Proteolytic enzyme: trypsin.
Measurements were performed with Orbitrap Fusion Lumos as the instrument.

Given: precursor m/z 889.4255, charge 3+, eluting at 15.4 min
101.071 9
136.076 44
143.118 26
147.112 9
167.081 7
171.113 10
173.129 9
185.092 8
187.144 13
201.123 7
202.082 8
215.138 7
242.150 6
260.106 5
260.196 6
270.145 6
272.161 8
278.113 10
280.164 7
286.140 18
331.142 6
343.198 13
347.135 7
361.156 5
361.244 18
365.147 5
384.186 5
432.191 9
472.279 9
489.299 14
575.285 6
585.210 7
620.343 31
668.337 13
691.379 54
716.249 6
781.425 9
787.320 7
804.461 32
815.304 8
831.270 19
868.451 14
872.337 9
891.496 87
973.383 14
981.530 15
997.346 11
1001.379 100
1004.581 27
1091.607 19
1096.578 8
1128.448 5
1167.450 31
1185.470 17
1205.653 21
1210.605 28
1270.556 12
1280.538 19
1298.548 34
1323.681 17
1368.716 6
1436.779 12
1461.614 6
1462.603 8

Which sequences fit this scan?
#1 AVDMTC[Carbamidomethyl]HGEPSLYNSLSIAMQTLK, 99%

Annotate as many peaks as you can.
101.071 is imm Q | 136.076 is imm Y | 143.118 is a2 | 147.112 is y1 | 167.081 is internal PS-H2O | 171.113 is b2 | 173.129 is internal SL-CO | 185.092 is internal PS | 187.144 is internal TL-CO | 201.123 is internal SL | 202.082 is internal NS | 215.138 is internal TL | 260.106 is internal MQ | 260.196 is y2 | 272.161 is internal SIA | 278.113 is internal YN | 286.140 is b3 | 331.142 is internal AMQ | 343.198 is internal QTL | 347.135 is internal YNS-H2O | 361.156 is internal MQT | 361.244 is y3 | 365.147 is internal YNS | 432.191 is internal AMQT | 472.279 is y4-NH3 | 489.299 is y4 | 575.285 is internal PSLYN | 620.343 is y5 | 691.379 is y6 | 804.461 is y7 | 872.337 is b8 | 891.496 is y8 | 973.383 is a9 | 1001.379 is b9 | 1004.581 is y9 | 1091.607 is y10 | 1167.450 is b11-H2O | 1185.470 is b11 | 1205.653 is y11 | 1270.556 is a12 | 1280.538 is b12-H2O | 1298.548 is b12 | 1368.716 is y12 | 1461.614 is b13

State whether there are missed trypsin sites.
Zero missed sites.

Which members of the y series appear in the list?
y1, y2, y3, y4, y5, y6, y7, y8, y9, y10, y11 and y12.